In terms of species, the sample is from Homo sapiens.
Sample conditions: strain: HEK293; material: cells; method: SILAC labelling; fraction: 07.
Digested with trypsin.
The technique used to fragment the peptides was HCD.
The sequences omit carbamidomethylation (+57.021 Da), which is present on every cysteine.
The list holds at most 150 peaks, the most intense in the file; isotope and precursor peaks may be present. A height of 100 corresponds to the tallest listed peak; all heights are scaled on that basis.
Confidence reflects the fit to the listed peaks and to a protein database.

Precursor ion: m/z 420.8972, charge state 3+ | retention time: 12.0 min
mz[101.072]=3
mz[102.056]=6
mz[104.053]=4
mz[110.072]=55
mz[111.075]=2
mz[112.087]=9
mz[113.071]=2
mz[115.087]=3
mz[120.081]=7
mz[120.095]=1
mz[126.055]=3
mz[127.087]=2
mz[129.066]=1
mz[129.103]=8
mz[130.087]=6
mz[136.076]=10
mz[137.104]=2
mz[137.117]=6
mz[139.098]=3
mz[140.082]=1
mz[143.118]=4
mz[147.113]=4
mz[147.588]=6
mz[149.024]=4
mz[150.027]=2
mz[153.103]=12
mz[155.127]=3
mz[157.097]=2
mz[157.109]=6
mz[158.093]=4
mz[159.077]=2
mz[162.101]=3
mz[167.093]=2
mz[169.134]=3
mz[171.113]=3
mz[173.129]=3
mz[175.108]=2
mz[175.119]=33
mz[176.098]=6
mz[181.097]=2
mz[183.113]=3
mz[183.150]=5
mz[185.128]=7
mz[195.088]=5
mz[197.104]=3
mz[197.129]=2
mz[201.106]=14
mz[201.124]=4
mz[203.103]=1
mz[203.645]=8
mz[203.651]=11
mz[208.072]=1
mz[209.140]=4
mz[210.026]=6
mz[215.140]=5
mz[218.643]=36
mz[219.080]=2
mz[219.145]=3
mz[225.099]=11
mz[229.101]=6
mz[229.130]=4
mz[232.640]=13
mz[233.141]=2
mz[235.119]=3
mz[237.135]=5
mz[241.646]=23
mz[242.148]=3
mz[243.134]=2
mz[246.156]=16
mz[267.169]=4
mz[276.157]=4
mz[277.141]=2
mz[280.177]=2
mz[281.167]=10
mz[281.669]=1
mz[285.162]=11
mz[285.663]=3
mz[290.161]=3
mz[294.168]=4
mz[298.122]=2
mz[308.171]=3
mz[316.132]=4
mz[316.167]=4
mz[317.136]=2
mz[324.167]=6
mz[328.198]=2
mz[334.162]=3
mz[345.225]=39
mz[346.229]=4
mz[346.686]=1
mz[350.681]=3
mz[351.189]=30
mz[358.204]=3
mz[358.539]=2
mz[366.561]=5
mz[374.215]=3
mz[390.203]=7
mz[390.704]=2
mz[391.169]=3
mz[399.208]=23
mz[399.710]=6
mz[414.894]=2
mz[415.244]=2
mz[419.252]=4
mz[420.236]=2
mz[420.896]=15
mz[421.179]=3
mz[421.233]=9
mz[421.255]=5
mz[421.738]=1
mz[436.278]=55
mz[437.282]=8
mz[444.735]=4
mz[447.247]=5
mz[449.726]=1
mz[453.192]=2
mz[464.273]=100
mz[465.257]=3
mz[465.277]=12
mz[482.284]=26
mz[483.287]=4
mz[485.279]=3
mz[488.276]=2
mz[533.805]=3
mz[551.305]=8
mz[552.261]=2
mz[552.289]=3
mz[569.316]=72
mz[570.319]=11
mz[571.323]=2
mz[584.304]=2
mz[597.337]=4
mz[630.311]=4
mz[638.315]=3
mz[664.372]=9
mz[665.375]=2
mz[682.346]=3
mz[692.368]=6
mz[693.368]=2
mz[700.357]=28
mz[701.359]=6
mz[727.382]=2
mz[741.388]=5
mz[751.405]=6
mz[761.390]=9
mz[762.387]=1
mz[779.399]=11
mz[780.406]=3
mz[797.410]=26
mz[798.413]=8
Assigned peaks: 175.119 y1 +R, 246.156 y2 +A, 345.225 y3 +V, 482.284 y4 +H, 241.646 y4++, 569.316 y5 +S, 285.162 y5++, 700.357 y6 +M, 350.681 y6++, 797.410 y7 +P, 399.208 y7++, 294.168 b2 +RH, 147.588 b2++, 351.189 b3 +G, 176.098 b3++, 464.273 b4 +I, 232.640 b4++, 281.167 b5++ +P, 692.368 b6 +M, 346.686 b6++, 779.399 b7 +S, 390.203 b7++, 157.109 y1-H2O, 158.093 y1-NH3, 229.130 y2-NH3, 328.198 y3-NH3, 465.257 y4-NH3, 551.305 y5-H2O, 552.289 y5-NH3, 682.346 y6-H2O, 276.157 b2-H2O, 277.141 b2-NH3, 334.162 b3-NH3, 167.093 b3-H2O++, 447.247 b4-NH3, 761.390 b7-H2O, 449.726 b8-H2O++, 436.278 a4, 664.372 a6, 751.405 a7, 414.894 p-H2O+++, 420.896 p+++, 143.118 GI-CO internal, 171.113 GI internal, 195.088 HG internal, 197.104 SH-CO internal, 201.106 PM-CO internal, 209.140 HV-CO internal, 219.080 MS internal, 225.099 SH internal, 229.101 PM internal, 237.135 HV internal, 298.122 PMS-H2O internal, 308.171 HGI internal, 316.132 PMS internal, 324.167 SHV internal, 453.192 PMSH internal, 552.261 PMSHV internal, 104.053 imm(M), 110.072 imm(H), 112.087 imm(R-NH3), 111.075 imm(H) isotope, 233.141 b4++ isotope, 242.148 y4++ isotope, 281.669 b5++ isotope, 285.663 y5++ isotope, 346.229 y3 isotope, 390.704 b7++ isotope, 399.710 y7++ isotope, 421.233 p+++ isotope, 437.282 a4 isotope, 465.277 b4 isotope, 483.287 y4 isotope, 570.319 y5 isotope, 571.323 y5 2nd isotope, 665.375 a6 isotope, 693.368 b6 isotope, 701.359 y6 isotope, 762.387 b7-H2O isotope, 780.406 b7 isotope, 798.413 y7 isotope
Leading candidate: RHGIPMSHVAR - confident, 99%
Molecular formula: C53H89N21O13S; Matched intensity: 76%; Species: Homo sapiens; Stretches of unproven order: R1-H2